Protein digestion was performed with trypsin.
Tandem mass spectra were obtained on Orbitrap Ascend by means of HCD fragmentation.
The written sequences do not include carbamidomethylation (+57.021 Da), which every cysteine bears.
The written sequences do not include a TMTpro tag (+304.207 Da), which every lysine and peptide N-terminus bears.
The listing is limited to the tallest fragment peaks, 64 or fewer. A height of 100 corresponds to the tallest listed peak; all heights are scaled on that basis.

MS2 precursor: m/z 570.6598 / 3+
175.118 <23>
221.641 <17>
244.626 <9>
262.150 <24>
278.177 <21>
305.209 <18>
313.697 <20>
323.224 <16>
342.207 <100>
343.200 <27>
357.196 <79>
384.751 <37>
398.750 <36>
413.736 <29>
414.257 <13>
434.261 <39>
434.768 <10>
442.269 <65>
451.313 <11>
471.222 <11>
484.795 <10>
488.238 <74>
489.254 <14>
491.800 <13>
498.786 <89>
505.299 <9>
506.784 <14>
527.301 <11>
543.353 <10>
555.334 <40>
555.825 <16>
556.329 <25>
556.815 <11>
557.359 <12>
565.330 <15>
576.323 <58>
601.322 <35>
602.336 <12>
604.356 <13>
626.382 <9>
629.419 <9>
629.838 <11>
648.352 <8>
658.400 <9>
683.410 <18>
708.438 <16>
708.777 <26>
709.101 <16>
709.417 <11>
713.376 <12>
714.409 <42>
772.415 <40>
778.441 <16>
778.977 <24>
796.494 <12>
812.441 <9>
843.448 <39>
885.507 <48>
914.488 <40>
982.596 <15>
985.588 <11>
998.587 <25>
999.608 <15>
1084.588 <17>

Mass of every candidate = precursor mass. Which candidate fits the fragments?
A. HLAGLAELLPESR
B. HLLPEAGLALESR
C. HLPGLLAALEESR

Result: A, HLAGLAELLPESR. Matched fragment ions of the b and y series: 19 for A, 5 for B and 5 for C.

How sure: 99%
Marked peaks: y1 175.12, b1^2 221.64, y4^2 244.63, y2 262.15, b2^2 278.18, cleaved tag 305.21, b3^2 313.70, b4^2 342.21, b5^2 398.75, b6^2 434.26, b1 442.27, y4-NH3 471.22, y4 488.24, b7^2 498.79, b8^2 555.33, y5 601.32, b3 626.38, b4 683.41, y6 714.41, b5 796.49, y7 843.45, y8 914.49, y10 1084.59